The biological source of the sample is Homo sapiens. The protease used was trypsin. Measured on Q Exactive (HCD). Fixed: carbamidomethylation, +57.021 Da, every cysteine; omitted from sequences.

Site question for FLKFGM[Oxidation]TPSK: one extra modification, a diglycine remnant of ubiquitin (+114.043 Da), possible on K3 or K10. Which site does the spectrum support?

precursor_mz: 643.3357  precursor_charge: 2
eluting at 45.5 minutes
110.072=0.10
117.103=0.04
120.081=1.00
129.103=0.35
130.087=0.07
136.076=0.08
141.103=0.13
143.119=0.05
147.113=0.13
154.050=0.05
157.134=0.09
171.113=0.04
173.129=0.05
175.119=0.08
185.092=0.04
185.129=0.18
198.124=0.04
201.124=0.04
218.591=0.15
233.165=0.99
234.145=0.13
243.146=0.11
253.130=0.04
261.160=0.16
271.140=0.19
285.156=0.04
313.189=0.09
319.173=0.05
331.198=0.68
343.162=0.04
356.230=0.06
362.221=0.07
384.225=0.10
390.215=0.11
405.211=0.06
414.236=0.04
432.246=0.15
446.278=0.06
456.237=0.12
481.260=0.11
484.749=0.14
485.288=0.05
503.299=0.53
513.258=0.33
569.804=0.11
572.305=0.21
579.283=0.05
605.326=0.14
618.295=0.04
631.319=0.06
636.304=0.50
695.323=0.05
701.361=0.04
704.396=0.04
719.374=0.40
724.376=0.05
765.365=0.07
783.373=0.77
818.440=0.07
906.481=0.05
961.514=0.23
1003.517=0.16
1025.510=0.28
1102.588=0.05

The site is K3, and the peptide is written FLK[GG]FGM[Oxidation]TPSK. The ions y3 at 331.198, b3 at 503.299 and y7 at 783.373 fit K3 and not K10.

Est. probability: 99%
Labelled peaks:
147.11 → y1 +K
234.15 → y2 +S
331.20 → y3 +P
432.25 → y4 +T
579.28 → y5 +M[Oxidation]
636.30 → y6 +G
783.37 → y7 +F
1025.51 → y8 +K[GG]
513.26 → y8++
569.80 → y9++ +L
261.16 → b2 +FL
503.30 → b3 +K[GG]
129.10 → y1-H2O
130.09 → y1-NH3
313.19 → y3-H2O
414.24 → y4-H2O
572.31 → y6-CH4SO
618.30 → y6-H2O
719.37 → y7-CH4SO
765.37 → y7-H2O
961.51 → y8-CH4SO
481.26 → y8-CH4SO++
485.29 → b3-H2O
233.17 → a2
185.09 → PS internal
356.23 → LK[GG] internal
362.22 → K[GG]F-CO internal
390.22 → K[GG]F internal
120.08 → immonium F